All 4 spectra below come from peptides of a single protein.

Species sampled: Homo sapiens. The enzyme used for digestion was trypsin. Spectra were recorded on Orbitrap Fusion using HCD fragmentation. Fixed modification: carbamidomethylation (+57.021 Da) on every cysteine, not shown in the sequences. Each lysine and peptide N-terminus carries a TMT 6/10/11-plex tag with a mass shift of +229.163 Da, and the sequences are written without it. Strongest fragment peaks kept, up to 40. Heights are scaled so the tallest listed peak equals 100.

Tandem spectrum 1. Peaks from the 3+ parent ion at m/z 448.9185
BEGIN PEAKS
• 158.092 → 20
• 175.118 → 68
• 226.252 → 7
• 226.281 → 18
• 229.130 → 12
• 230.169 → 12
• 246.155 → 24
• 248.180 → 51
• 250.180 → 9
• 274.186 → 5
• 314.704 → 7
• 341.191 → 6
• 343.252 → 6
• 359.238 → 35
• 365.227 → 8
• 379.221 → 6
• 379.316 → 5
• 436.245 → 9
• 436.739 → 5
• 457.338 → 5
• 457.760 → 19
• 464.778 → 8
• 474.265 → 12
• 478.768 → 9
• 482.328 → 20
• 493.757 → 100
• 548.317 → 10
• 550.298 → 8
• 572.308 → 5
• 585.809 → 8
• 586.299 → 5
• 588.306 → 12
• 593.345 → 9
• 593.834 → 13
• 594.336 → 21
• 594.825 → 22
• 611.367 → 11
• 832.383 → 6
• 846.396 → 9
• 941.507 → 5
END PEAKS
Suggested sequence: LREENDIAR
ID confidence: near certain, 99%
Peaks accounted for:
493.757 → b6^2
175.118 → y1
359.238 → y3
246.155 → y2
158.092 → y1-NH3
482.328 → b2-NH3
230.169 → tag ion
588.306 → y5
229.130 → y2-NH3
474.265 → y4
611.367 → b3-NH3
250.180 → b2^2
436.245 → b5^2
846.396 → y7
585.809 → b8^2
550.298 → b7^2
314.704 → b3^2
379.221 → b4^2
343.252 → b1

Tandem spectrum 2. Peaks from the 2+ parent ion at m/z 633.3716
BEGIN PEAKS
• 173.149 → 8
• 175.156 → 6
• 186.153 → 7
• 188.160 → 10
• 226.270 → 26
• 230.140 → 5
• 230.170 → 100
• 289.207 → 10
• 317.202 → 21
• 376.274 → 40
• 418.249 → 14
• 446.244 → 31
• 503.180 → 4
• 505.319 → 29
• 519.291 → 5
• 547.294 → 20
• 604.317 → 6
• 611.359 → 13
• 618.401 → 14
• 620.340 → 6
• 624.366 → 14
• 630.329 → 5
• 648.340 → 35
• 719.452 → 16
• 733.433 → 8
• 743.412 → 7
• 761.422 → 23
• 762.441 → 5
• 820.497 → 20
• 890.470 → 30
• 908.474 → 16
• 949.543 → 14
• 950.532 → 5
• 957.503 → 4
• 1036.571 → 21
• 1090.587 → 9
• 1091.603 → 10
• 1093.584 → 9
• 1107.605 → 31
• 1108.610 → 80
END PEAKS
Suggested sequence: SETTLEK
ID confidence: near certain, 99%
Peaks accounted for:
230.170 → tag ion
376.274 → y1
648.340 → b4
446.244 → b2
890.470 → b6
505.319 → y2
761.422 → b5
317.202 → b1
820.497 → y5
547.294 → b3
719.452 → y4
624.366 → p-H2O^2
618.401 → y3
949.543 → y6
418.249 → a2
289.207 → a1
733.433 → a5
743.412 → b5-H2O
519.291 → a3
630.329 → b4-H2O

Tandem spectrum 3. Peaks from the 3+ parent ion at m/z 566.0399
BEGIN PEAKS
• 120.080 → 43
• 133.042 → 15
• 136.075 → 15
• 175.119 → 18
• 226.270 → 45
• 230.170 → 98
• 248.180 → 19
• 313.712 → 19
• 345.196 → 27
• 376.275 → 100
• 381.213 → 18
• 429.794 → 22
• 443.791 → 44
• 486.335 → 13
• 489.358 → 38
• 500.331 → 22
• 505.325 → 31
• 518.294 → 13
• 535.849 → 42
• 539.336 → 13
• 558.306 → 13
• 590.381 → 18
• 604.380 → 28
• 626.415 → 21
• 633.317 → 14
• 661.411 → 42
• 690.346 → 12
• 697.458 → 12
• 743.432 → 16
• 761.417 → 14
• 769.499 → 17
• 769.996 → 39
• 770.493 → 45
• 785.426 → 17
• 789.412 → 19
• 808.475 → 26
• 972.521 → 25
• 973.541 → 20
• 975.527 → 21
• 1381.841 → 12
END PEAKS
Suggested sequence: LKGEIAHLK
ID confidence: near certain, 99%
Peaks accounted for:
376.275 → y1
230.170 → tag ion
443.791 → b4^2
535.849 → b6^2
489.358 → y2
604.380 → b7^2
500.331 → b5^2
626.415 → y3
313.712 → y3^2
697.458 → y4

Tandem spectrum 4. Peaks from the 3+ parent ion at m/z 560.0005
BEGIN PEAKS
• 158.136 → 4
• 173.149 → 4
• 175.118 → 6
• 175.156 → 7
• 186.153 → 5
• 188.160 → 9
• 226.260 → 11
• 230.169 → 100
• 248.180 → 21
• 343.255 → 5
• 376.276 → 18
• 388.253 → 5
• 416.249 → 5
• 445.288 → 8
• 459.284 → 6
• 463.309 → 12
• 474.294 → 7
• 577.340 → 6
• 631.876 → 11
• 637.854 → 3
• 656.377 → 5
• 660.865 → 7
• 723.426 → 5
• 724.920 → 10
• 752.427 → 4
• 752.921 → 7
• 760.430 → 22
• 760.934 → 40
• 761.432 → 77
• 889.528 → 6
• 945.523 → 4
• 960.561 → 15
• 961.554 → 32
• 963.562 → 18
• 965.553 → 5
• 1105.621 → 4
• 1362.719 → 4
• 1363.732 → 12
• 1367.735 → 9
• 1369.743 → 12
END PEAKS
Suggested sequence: WGSKPSNSK
ID confidence: near certain, 99%
Peaks accounted for:
230.169 → tag ion
761.432 → y5
376.276 → y1
463.309 → y2
631.876 → y8^2
577.340 → y3
459.284 → b4^2
388.253 → a1
416.249 → b1

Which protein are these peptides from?
Centrosomal protein of 55 kDa (CEP55, Q53EZ4).

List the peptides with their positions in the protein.
WGSKPSNSK (14-22), SETTLEK (23-29), LKGEIAHLK (30-38), LREENDIAR (307-315).

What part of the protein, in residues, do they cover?
Sequence coverage: 34/464 residues, 7%.